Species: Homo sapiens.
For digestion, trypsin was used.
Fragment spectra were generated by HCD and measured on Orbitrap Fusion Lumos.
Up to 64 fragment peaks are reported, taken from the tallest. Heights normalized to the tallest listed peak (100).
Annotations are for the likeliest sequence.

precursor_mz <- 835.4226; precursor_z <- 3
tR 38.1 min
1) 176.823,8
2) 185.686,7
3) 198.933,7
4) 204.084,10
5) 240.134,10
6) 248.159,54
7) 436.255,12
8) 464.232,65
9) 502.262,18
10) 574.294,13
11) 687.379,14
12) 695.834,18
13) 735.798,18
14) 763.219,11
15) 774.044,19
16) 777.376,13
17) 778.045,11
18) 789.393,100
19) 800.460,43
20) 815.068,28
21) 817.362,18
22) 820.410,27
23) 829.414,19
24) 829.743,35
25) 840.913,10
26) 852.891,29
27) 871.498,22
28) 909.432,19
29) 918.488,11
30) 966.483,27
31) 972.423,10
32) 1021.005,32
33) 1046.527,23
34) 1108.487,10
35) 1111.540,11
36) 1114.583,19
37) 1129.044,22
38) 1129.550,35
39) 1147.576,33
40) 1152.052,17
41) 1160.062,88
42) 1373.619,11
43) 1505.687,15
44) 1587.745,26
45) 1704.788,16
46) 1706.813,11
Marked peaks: 248.159 (y2); 436.255 (b7^2); 464.232 (y4); 502.262 (int PYQL); 574.294 (b4); 687.379 (b5); 695.834 (y12^2); 789.393 (y7); 800.460 (b6); 829.414 (precursor-H2O^3); 829.743 (precursor-NH3^3); 852.891 (y15^2); 871.498 (b7); 909.432 (y16^2); 1021.005 (b17^2); 1046.527 (y9); 1111.540 (y19^2); 1114.583 (b9); 1129.044 (b19^2); 1129.550 (b19^2+i); 1147.576 (y10); 1160.062 (y20^2); 1505.687 (y13); 1587.745 (b13); 1704.788 (y15)
Interpretation: [Carbamidomethyl]-KPYQLIAQDNETEKPIDSETK 80%; alternatively K[Carbamidomethyl]PYQLIAQDNETEKPIDSETK 10%
The doubt is over which residue is modified.
Source protein: Excitatory amino acid transporter 1 (SLC1A3, P43003)
Protein positions: 521-541
Organism: Homo sapiens
Observed mass: 2503.246 Da